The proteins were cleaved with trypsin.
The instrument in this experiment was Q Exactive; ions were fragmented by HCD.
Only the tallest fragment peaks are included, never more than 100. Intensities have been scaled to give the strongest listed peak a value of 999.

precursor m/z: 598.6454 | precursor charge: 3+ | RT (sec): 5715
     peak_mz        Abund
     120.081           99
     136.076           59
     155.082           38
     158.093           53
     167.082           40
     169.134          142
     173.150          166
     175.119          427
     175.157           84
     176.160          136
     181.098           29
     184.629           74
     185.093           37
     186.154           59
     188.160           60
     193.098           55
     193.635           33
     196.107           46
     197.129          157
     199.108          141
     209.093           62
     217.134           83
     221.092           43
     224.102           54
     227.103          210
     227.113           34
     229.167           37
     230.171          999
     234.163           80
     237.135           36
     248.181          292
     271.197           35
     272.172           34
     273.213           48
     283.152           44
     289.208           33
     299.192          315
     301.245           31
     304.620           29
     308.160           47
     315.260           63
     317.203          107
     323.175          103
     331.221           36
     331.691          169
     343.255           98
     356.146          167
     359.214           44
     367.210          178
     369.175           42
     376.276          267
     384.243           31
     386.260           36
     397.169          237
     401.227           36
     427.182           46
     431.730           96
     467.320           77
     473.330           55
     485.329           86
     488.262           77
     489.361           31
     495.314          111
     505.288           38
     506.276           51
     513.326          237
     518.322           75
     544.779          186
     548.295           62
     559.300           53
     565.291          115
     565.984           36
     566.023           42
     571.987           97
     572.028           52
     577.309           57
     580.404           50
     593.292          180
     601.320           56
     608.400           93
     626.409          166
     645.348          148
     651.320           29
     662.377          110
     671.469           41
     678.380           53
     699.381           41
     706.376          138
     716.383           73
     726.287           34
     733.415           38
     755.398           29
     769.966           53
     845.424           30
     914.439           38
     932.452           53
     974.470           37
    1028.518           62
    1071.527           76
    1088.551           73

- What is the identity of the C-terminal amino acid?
  Arginine, R.

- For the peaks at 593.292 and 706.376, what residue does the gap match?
  The separation is 113.084, consistent with leucine or isoleucine (L/I) at residue mass 113.084.

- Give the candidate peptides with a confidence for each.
  [TMT6plex]-S[Phospho]PVLPEEAPFSRR
Conf.: 99%
Not ruled out: n/a

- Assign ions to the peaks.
  175.119 y1, 331.221 y2, 662.377 y5, 331.691 y5 2+, 733.415 y6, 367.210 y6 2+, 431.730 y7 2+, 1088.551 y9, 544.779 y9 2+, 601.320 y10 2+, 699.381 y12 2+, 397.169 b1, 593.292 b3, 706.376 b4, 158.093 y1-NH3, 401.227 y3-NH3, 548.295 y4-NH3, 645.348 y5-NH3, 323.175 y5-NH3 2+, 716.383 y6-NH3, 845.424 y7-NH3, 974.470 y8-NH3, 1071.527 y9-NH3, 495.314 b3-H3PO4, 608.400 b4-H3PO4, 369.175 a1, 565.291 a3, 678.380 a4, 565.984 precursor-H3PO4 3+, 356.146 internal PEE, 427.182 internal PEEA, 488.262 internal PFSR, 120.081 F immonium, 230.171 tag ion

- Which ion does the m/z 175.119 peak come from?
  That's y1 at m/z 175.119, in other words the last residue (R), charge 1+.

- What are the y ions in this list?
  y1, y2, y5, y6, y7, y9, y10 and y12.